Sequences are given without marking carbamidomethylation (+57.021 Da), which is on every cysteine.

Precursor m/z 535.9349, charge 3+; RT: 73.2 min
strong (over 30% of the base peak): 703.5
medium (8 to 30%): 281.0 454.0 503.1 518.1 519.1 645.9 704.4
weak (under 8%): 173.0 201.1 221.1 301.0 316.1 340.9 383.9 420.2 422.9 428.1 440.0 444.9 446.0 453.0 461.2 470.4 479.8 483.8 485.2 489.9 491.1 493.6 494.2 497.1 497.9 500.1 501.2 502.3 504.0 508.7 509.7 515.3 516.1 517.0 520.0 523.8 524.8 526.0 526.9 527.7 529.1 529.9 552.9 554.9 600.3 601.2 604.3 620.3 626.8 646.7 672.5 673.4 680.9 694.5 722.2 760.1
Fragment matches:
ion	m/z
y5	519.1
y6	620.3
y10^2+	552.9
y11^2+	645.9
y12^2+	703.5
b2	201.1
a2	173.0
y5 isotope	520.0
Plausible peptides:
  SLDWSHFLTGSLDK, 99%
Theoretical neutral mass: 1604.7835 Da
Error: -0.4 ppm
Matched intensity: 45%
Observed mass: 1604.783 Da
Order taken from the database: S1-L2, S5-L8, G10-K14

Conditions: For digestion, trypsin was used. Fragmentation by CID. Fragments were measured at unit resolution, so match them within 0.5 m/z.